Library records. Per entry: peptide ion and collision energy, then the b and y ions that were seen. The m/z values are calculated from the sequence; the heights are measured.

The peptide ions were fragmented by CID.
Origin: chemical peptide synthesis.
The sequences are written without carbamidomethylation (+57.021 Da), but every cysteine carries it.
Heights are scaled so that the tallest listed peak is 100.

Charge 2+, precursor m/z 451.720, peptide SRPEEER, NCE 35
175.119 : 27 y1
244.140 : 20 b2
304.162 : 99 y2
330.153 : 13 y5++
341.193 : 2 b3
364.664 : 1 b6++
408.204 : 6 y6++
433.204 : 30 y3
470.236 : 21 b4
562.247 : 6 y4
599.278 : 100 b5
659.299 : 69 y5
728.321 : 31 b6

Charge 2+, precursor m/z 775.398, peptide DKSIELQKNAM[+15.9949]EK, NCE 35
423.191 : 7 y3
444.245 : 4 b4
494.228 : 7 y4
573.288 : 11 b5
608.271 : 22 y5
653.837 : 48 y11++
686.372 : 48 b6
702.345 : 19 b12++
717.885 : 100 y12++
736.366 : 26 y6
814.430 : 11 b7
864.424 : 15 y7
942.525 : 19 b8
977.508 : 33 y8
1106.551 : 30 y9
1127.605 : 7 b10
1219.635 : 11 y10
1274.641 : 7 b11
1306.667 : 11 y11

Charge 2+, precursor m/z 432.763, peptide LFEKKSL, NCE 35
132.102 : 2 y1
219.134 : 9 y2
261.160 : 32 b2
302.687 : 2 y5++
323.700 : 2 b5++
347.229 : 11 y3
367.216 : 17 b6++
376.221 : 100 y6++
390.202 : 8 b3
475.324 : 28 y4
518.297 : 4 b4
604.366 : 100 y5
646.392 : 19 b5
733.424 : 10 b6
751.435 : 43 y6

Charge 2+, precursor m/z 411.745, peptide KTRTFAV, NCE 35
118.086 : 3 y1
189.123 : 10 y2
297.174 : 1 y5++
317.687 : 7 b5++
336.192 : 4 y3
353.206 : 100 b6++
386.251 : 4 b3
487.299 : 3 b4
593.341 : 14 y5
634.367 : 10 b5
694.388 : 75 y6
705.404 : 24 b6

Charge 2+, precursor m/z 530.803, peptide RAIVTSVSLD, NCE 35
247.129 : 19 y2
334.161 : 26 y3
341.230 : 7 b3
364.227 : 7 b7++
407.743 : 30 b8++
433.229 : 15 y4
440.298 : 19 b4
464.285 : 100 b9++
520.261 : 15 y5
541.346 : 11 b5
621.309 : 15 y6
628.378 : 7 b6
720.377 : 7 y7
727.446 : 70 b7
814.478 : 48 b8
833.461 : 11 y8
927.562 : 7 b9

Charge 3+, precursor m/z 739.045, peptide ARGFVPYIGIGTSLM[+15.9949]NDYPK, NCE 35
244.166 : 14 y2
261.632 : 2 y4++
407.229 : 10 y3
432.235 : 2 b4
448.713 : 4 y7++
452.756 : 5 b8++
481.266 : 10 b9++
492.229 : 1 y8++
522.256 : 2 y4
531.304 : 7 b5
537.808 : 14 b10++
542.753 : 3 y9++
566.319 : 14 b11++
571.263 : 8 y10++
616.843 : 19 b12++
628.357 : 3 b6
636.299 : 8 y5
656.316 : 8 y12++
660.359 : 9 b13++
712.858 : 5 y13++
716.901 : 7 b14++
783.334 : 16 y6
790.419 : 9 b15++
791.420 : 11 b7
794.390 : 2 y14++
842.916 : 6 y15++
847.440 : 7 b16++
892.450 : 3 y16++
896.418 : 20 y7
904.504 : 25 b8
961.525 : 17 b9
965.985 : 3 y17++
983.450 : 13 y8
986.485 : 100 b18++
994.495 : 1 y18++
1035.012 : 4 b19++
1074.609 : 8 b10
1084.498 : 9 y9
1131.631 : 4 b11
1141.519 : 14 y10
1254.604 : 1 y11

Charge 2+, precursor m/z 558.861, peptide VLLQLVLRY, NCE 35
182.081 : 8 y1
213.160 : 6 b2
326.244 : 3 b3
332.213 : 5 y5++
338.182 : 12 y2
451.266 : 7 y3
452.784 : 8 y7++
454.302 : 20 b4
468.324 : 100 b8++
550.335 : 19 y4
567.386 : 2 b5
663.419 : 7 y5
666.455 : 5 b6
779.539 : 6 b7
791.477 : 6 y6
904.561 : 8 y7
935.640 : 19 b8

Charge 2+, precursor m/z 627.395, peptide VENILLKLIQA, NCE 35
218.114 : 13 y2
229.118 : 4 b2
331.198 : 5 y3
343.161 : 8 b3
444.282 : 6 y4
456.245 : 12 b4
462.300 : 3 b8++
513.340 : 3 y9++
518.842 : 12 b9++
569.329 : 24 b5
572.377 : 31 y5
577.861 : 6 y10++
582.871 : 100 b10++
682.413 : 23 b6
685.461 : 27 y6
798.545 : 37 y7
810.508 : 8 b7
911.629 : 5 y8
923.592 : 19 b8
1025.672 : 10 y9
1036.677 : 93 b9

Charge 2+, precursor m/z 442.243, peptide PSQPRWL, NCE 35
185.092 : 11 b2
286.171 : 2 y4++
313.151 : 23 b3
318.181 : 6 y2
350.200 : 4 y5++
376.696 : 12 b6++
393.716 : 3 y6++
410.203 : 6 b4
566.305 : 4 b5
571.335 : 100 y4
699.394 : 46 y5
752.384 : 2 b6
786.426 : 23 y6

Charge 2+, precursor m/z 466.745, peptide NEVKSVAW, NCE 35
205.097 : 91 y1
244.093 : 42 b2
276.134 : 19 y2
279.648 : 2 b5++
329.182 : 2 b6++
343.161 : 26 b3
345.203 : 2 y6++
364.701 : 20 b7++
375.203 : 3 y3
409.724 : 5 y7++
558.288 : 2 b5
590.330 : 33 y5
657.357 : 13 b6
689.398 : 100 y6
728.394 : 97 b7
818.441 : 4 y7

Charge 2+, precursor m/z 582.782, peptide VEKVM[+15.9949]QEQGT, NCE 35
177.087 : 5 y2
229.118 : 26 b2
305.146 : 11 y3
357.213 : 24 b3
430.713 : 11 b7++
434.188 : 18 y4
456.282 : 39 b4
468.726 : 5 y8++
494.742 : 100 b8++
523.253 : 92 b9++
533.248 : 32 y9++
562.247 : 71 y5
603.317 : 68 b5
709.282 : 34 y6
731.376 : 47 b6
808.351 : 66 y7
860.418 : 74 b7
936.445 : 63 y8
988.477 : 50 b8
1045.498 : 5 b9
1065.488 : 3 y9

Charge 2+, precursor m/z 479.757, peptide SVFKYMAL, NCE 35
187.108 : 25 b2
203.139 : 4 y2
334.176 : 6 b3
386.707 : 5 y6++
414.210 : 12 b7++
436.241 : 2 y7++
462.271 : 9 b4
497.243 : 2 y4
625.334 : 7 b5
756.375 : 8 b6
772.406 : 100 y6
827.412 : 24 b7

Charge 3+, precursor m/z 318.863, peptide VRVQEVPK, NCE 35
128.592 : 11 b2++
147.113 : 4 y1
172.121 : 4 y3++
178.126 : 4 b3++
242.156 : 31 b4++
244.166 : 100 y2
256.177 : 43 b2
300.671 : 13 y5++
306.677 : 67 b5++
343.234 : 41 y3
350.205 : 63 y6++
355.245 : 11 b3
356.211 : 39 b6++
428.256 : 59 y7++
472.277 : 59 y4
483.304 : 11 b4
612.346 : 20 b5